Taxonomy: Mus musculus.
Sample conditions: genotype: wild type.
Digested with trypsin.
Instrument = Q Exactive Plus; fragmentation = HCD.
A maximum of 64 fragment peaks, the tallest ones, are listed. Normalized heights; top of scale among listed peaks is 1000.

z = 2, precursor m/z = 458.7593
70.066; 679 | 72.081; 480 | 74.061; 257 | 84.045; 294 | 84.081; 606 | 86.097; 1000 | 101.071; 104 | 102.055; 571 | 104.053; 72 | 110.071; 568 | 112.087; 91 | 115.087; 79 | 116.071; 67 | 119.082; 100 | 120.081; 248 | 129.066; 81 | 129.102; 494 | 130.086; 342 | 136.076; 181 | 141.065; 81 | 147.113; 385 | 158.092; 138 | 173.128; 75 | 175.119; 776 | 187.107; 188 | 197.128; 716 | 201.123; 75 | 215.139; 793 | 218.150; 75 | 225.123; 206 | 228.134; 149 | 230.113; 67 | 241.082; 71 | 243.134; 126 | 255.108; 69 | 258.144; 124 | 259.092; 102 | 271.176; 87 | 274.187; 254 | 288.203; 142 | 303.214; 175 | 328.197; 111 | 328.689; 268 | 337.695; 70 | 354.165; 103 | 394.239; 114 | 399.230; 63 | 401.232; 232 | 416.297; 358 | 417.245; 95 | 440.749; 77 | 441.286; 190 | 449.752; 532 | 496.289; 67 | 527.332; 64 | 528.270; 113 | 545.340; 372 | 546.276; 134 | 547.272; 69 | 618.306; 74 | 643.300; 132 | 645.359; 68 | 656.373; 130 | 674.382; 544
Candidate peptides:
1. ELEEIRK: 0.90
PTMs: none | Precursor mass error: +1.6 ppm | Explained intensity: 51% | Measured neutral mass: 915.504 Da
Annotation:
147.11,y1
303.21,y2
416.30,y3
545.34,y4
674.38,y5
337.70,y5++
394.24,y6++
243.13,b2
129.10,y1-H2O
130.09,y1-NH3
527.33,y4-H2O
656.37,y5-H2O
328.69,y5-H2O++
225.12,b2-H2O
354.17,b3-H2O
102.06,a1
215.14,a2
449.75,precursor-H2O++
241.08,int EE-H2O
259.09,int EE
84.05,imm(E-H2O)
84.08,imm(K-NH3)
86.10,imm(L/I)
112.09,imm(R-NH3)